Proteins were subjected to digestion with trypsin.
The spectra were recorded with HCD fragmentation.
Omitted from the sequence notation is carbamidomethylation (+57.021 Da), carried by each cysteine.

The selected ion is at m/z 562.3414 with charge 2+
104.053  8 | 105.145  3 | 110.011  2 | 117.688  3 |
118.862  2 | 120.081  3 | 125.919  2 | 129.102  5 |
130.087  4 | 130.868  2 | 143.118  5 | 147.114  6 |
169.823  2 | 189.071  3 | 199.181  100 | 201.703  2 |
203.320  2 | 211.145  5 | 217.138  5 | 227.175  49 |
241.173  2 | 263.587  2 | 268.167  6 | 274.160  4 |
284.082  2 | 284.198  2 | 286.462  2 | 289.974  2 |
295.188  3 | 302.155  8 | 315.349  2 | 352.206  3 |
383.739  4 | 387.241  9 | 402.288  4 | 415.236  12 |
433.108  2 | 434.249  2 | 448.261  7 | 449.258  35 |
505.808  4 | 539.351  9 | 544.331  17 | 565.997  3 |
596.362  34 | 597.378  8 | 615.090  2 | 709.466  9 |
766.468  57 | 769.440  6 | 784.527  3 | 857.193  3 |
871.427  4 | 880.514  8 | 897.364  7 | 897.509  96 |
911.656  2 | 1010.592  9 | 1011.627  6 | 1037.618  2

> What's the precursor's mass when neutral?
That works out to 1122.668 Da: (m/z − 1.00728) × 2.

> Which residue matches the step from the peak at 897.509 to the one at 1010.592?
Here the gap is 113.083, a match for leucine or isoleucine (L/I) with its residue mass of 113.084.

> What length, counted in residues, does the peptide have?
A total of 10 residues.

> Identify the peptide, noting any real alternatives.
LIMGIGHRVK
How sure: confident

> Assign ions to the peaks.
104.053 is immonium M, 129.102 is y1-H2O, 130.087 is y1-NH3, 147.114 is y1, 189.071 is int. MG, 199.181 is a2, 227.175 is b2, 302.155 is int. IMG, 383.739 is y7²⁺, 387.241 is a4, 402.288 is y3, 415.236 is b4, 449.258 is y8²⁺, 505.808 is y9²⁺, 539.351 is y4, 596.362 is y5, 766.468 is y7, 897.509 is y8, 1010.592 is y9

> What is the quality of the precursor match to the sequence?
The theoretical value, m/z 562.3421, yields a relative error of -1.2 ppm.

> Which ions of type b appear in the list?
b2 and b4.